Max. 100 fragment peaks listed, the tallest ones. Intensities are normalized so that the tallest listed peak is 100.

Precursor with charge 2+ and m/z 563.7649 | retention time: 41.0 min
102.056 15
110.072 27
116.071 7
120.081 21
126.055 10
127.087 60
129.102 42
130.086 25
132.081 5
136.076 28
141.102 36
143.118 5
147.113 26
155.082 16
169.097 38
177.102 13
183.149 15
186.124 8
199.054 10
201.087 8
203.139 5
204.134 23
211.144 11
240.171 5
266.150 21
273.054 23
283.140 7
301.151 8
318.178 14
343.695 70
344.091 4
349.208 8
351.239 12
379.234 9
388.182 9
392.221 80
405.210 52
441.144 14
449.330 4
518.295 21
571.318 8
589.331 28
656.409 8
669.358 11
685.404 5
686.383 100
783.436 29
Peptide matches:
  C[+39.9949]EAPPAISNGK [0.75]
Precursor neutral mass: 1125.515 Da
Fragment ions:
- 102.056: immonium E
- 129.102: y1-H2O
- 130.086: y1-NH3
- 141.102: AP-CO internal
- 147.113: y1
- 169.097: AP internal
- 186.124: y2-H2O
- 201.087: EA internal
- 204.134: y2
- 266.150: APP internal
- 273.054: b2
- 301.151: y3-NH3
- 318.178: y3
- 343.695: y7++
- 344.091: b3
- 379.234: PPAI internal
- 388.182: y4-NH3
- 392.221: y8++
- 405.210: y4
- 441.144: b4
- 518.295: y5
- 571.318: y6-H2O
- 589.331: y6
- 669.358: y7-NH3
- 686.383: y7
- 783.436: y8

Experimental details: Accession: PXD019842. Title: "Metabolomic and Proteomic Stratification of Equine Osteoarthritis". This sample is of Equus caballus origin. The sample: material: synovial fluid; extract: ProteoMiner depleted. Protease: trypsin. Analysis was carried out on Q Exactive.